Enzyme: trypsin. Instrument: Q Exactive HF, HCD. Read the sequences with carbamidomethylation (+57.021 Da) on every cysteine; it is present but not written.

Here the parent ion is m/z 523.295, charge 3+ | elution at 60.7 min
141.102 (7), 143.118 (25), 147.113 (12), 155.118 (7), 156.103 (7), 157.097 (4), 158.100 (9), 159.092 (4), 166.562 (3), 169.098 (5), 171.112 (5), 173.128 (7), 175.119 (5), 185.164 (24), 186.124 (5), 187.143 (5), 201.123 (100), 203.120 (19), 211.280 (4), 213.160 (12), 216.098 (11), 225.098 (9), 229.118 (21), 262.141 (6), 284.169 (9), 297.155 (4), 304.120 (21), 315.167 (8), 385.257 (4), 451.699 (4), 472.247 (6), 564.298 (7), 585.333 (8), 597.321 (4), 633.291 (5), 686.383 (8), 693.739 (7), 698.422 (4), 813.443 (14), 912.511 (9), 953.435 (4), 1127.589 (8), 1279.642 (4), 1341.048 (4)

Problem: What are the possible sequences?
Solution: DIIVTNVDLTSIHK (secure)

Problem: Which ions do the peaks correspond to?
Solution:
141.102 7 unassigned
143.118 25 unassigned
147.113 12 y_1
155.118 7 unassigned
156.103 7 unassigned
157.097 4 unassigned
158.100 9 unassigned
159.092 4 unassigned
166.562 3 unassigned
169.098 5 unassigned
171.112 5 unassigned
173.128 7 unassigned
175.119 5 unassigned
185.164 24 internal-IV-CO
186.124 5 unassigned
187.143 5 unassigned
201.123 100 a_2
203.120 19 unassigned
211.280 4 unassigned
213.160 12 internal-IV
216.098 11 internal-TN
225.098 9 unassigned
229.118 21 b_2
262.141 6 unassigned
284.169 9 y_2
297.155 4 internal-VTN-H2O
304.120 21 unassigned
315.167 8 internal-VTN
385.257 4 unassigned
451.699 4 unassigned
472.247 6 unassigned
564.298 7 y_10 2+
585.333 8 y_5
597.321 4 unassigned
633.291 5 unassigned
686.383 8 unassigned
693.739 7 unassigned
698.422 4 y_6
813.443 14 y_7
912.511 9 y_8
953.435 4 unassigned
1127.589 8 y_10
1279.642 4 unassigned
1341.048 4 unassigned